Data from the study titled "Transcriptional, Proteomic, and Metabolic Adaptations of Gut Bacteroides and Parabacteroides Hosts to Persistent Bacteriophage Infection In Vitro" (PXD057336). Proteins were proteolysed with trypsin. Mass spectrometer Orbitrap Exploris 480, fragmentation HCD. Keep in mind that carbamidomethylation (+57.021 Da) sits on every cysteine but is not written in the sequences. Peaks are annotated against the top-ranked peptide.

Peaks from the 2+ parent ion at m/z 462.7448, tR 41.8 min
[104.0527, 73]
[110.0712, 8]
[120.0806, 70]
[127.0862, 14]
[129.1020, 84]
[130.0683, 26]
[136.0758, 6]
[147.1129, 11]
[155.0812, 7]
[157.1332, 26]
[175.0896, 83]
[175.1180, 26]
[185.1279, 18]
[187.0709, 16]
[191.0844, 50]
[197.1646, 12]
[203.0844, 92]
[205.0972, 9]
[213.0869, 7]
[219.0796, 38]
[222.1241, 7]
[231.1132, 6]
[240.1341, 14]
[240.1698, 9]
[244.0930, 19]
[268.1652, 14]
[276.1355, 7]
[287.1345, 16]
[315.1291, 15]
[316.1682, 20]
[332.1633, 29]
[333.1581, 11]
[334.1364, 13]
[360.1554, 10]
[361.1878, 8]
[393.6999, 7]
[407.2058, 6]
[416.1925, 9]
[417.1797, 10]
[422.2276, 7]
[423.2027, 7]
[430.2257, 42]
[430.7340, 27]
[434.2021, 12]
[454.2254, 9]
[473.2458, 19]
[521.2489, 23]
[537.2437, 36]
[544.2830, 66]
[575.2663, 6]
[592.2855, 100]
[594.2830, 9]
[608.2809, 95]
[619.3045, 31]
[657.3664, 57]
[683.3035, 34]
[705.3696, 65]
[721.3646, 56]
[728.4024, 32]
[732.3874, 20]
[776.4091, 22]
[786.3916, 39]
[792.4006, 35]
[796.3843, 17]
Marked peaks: 104.0527 [imm. M]; 683.3035 [y5]; 619.3045 [y5-CH4SO]; 175.1180 [y1]; 732.3874 [y6-CH4SO]; 796.3843 [y6]; 454.2254 [precursor-NH3 2+]
Ranking:
1. KIMMM(ox)VR: possible
2. KIMM(ox)MVR: unlikely
3. KIM(ox)MMVR: unlikely
Probable co-eluting peptide: M(ox)AIANTMR (2+, m/z 462.22): 219.0796 [b2]; 332.1633 [b3]; 407.2058 [y3]; 521.2489 [y4]; 592.2855 [y5]; 705.3696 [y6]; 776.4091 [y7]